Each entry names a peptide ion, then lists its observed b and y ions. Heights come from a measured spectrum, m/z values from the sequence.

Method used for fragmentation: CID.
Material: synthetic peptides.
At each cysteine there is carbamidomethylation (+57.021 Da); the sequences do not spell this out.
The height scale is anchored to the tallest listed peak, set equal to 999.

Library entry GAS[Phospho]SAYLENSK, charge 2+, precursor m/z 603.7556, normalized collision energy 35
348.188	20	y(3)
477.230	40	y(4)
575.245	999	y(10)++
590.314	40	y(5)
753.378	60	y(6)
824.415	10	y(7)

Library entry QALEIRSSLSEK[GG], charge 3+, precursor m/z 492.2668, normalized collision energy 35
200.103	50	b(2)
239.119	40	y(3)++
261.156	390	y(1)
295.661	140	y(4)++
313.187	30	b(3)
356.211	40	b(6)++
382.693	20	y(6)++
390.198	70	y(2)
399.727	20	b(7)++
442.230	110	b(4)
443.243	30	b(8)++
460.743	340	y(7)++
477.230	300	y(3)
499.785	40	b(9)++
517.285	999	y(8)++
543.301	30	b(10)++
555.314	10	b(5)
581.807	300	y(9)++
590.314	160	y(4)
607.822	130	b(11)++
638.349	270	y(10)++
673.867	40	y(11)++
677.346	30	y(5)
764.378	30	y(6)

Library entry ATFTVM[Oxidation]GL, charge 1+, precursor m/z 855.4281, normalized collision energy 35
320.160	62	b(3)
336.159	562	y(3)
421.208	94	b(4)
435.227	281	y(4)
520.277	593	b(5)
536.275	406	y(5)
667.312	999	b(6)
683.343	718	y(6)
724.333	390	b(7)
784.391	31	y(7)

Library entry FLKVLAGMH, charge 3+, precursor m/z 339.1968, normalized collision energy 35
156.077	250	y(1)
172.573	10	y(3)++
195.131	10	b(3)++
208.092	120	y(4)++
244.665	80	b(4)++
261.160	270	b(2)
264.634	100	y(5)++
287.117	999	y(2)
301.207	350	b(5)++
314.168	60	y(6)++
344.139	130	y(3)
365.237	10	b(7)++
378.215	390	y(7)++
389.255	50	b(3)
415.176	579	y(4)
430.757	20	b(8)++
434.757	400	y(8)++
488.323	120	b(4)
528.260	40	y(5)
601.407	70	b(5)
627.328	20	y(6)

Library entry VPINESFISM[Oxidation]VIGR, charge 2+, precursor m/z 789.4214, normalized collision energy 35
232.140	90	y(2)
310.213	50	b(3)
345.224	130	y(3)
396.226	20	y(7)++
424.255	80	b(4)
444.293	150	y(4)
553.298	210	b(5)
577.797	20	y(10)++
591.328	160	y(5)
634.819	20	y(11)++
640.330	110	b(6)
678.360	769	y(6)
691.361	40	y(12)++
739.887	999	y(13)++
791.444	40	y(7)
900.483	170	b(8)
938.513	460	y(8)
987.515	10	b(9)
1025.545	809	y(9)
1134.550	80	b(10)
1154.587	300	y(10)
1233.618	80	b(11)
1268.630	599	y(11)
1346.702	170	b(12)
1381.714	240	y(12)
1403.724	20	b(13)
1478.767	20	y(13)

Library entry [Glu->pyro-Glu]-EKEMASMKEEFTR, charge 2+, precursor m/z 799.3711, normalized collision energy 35
240.134	70	b(2)
276.167	40	y(2)
329.647	20	b(6)++
369.177	130	b(3)
395.167	30	b(7)++
405.211	10	y(6)++
423.235	230	y(3)
470.731	20	y(7)++
500.217	110	b(4)
514.247	50	y(8)++
549.766	120	y(9)++
552.278	390	y(4)
571.254	90	b(5)
588.257	20	b(10)++
615.286	300	y(10)++
658.286	50	b(6)
661.791	20	b(11)++
679.808	220	y(11)++
681.320	529	y(5)
712.315	10	b(12)++
743.855	30	y(12)++
789.327	150	b(7)
809.415	440	y(6)
917.422	140	b(8)
940.456	470	y(7)
1027.488	999	y(8)
1046.464	110	b(9)
1098.525	569	y(9)
1175.507	130	b(10)
1229.565	160	y(10)
1322.576	50	b(11)
1358.608	40	y(11)
1423.623	110	b(12)

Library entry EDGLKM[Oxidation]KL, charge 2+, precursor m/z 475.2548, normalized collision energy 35
353.220	999	y(6)++
407.232	166	y(3)
409.707	583	b(7)++
410.733	500	y(7)++
535.327	166	y(4)
705.433	166	y(6)
818.408	83	b(7)

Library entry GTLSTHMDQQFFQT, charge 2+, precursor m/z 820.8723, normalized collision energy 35
248.124	40	y(2)
359.193	20	b(4)
364.673	10	b(7)++
395.193	80	y(3)
460.240	10	b(5)
486.216	20	b(9)++
542.261	80	y(4)
550.245	50	b(10)++
591.256	40	y(9)++
597.299	50	b(6)
623.780	110	b(11)++
641.780	30	y(10)++
670.320	220	y(5)
685.296	50	y(11)++
697.314	310	b(12)++
728.340	80	b(7)
741.838	40	y(12)++
761.343	999	b(13)++
792.362	200	y(13)++
798.378	90	y(6)
843.367	100	b(8)
913.405	10	y(7)
971.425	160	b(9)
1099.484	290	b(10)
1181.504	10	y(9)
1246.552	370	b(11)
1282.552	10	y(10)
1393.620	310	b(12)

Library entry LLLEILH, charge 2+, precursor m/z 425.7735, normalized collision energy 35
156.077	10	y(1)
227.175	400	b(2)
269.161	20	y(2)
312.689	50	y(5)++
340.259	60	b(3)
369.231	20	y(6)++
382.245	40	y(3)
469.302	20	b(4)
511.287	130	y(4)
582.386	10	b(5)
624.372	999	y(5)
737.456	40	y(6)